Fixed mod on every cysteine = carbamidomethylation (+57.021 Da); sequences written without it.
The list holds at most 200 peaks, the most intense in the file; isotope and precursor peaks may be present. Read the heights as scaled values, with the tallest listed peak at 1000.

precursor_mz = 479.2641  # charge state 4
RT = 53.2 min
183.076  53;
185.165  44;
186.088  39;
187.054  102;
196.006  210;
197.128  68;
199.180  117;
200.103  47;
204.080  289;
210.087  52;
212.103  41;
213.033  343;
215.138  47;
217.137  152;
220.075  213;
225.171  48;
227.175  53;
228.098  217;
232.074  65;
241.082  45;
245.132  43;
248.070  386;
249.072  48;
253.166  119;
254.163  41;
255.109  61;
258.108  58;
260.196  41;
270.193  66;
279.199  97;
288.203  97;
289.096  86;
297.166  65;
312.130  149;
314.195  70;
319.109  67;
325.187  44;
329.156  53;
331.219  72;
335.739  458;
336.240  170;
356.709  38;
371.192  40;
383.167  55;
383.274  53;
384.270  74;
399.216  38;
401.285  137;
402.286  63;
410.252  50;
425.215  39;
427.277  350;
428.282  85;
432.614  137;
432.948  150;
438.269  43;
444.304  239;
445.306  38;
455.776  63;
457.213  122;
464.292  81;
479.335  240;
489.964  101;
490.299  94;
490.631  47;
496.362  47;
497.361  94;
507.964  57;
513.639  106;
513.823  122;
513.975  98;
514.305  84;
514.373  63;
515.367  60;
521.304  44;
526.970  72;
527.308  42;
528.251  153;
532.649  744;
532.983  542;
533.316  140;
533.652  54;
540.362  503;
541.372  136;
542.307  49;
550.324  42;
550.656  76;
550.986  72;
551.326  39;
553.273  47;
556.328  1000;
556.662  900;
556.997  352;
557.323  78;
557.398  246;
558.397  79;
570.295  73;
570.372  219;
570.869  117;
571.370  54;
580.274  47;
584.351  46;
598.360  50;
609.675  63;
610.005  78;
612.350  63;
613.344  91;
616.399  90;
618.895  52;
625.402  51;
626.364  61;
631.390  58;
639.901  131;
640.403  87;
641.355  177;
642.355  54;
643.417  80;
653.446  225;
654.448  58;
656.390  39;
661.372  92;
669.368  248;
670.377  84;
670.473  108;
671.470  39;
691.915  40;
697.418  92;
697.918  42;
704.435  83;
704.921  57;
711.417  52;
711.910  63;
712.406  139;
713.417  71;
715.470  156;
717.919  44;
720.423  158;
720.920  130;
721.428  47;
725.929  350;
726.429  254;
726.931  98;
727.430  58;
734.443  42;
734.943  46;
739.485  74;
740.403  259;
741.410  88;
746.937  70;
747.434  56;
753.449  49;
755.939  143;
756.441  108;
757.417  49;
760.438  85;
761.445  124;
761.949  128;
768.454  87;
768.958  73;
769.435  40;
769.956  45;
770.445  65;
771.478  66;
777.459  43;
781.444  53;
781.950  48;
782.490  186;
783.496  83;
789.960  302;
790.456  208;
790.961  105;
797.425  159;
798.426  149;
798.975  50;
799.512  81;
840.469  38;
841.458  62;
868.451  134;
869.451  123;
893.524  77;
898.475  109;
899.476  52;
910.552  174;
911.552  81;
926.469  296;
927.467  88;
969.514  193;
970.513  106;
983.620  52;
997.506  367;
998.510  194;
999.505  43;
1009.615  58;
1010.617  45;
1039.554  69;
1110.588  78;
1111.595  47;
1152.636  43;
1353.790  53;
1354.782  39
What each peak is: none
Proposed sequence: no reliable match
Neutral mass: 1913.027 Da

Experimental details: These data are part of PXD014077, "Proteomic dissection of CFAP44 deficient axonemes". The analysed material came from Leishmania mexicana MHOM/GT/2001/U1103. Experimental condition: strain: MHOM/GT/2001/U1103 Cas9 T7; material: flagellar skeletons (axonemes) of promastigotes; genotype: parental (Cas9 T7); extract: detergent- and salt-insoluble flagellar skeleton fraction. Enzyme: trypsin. For these measurements the instrument was Q Exactive and fragmentation was done by HCD.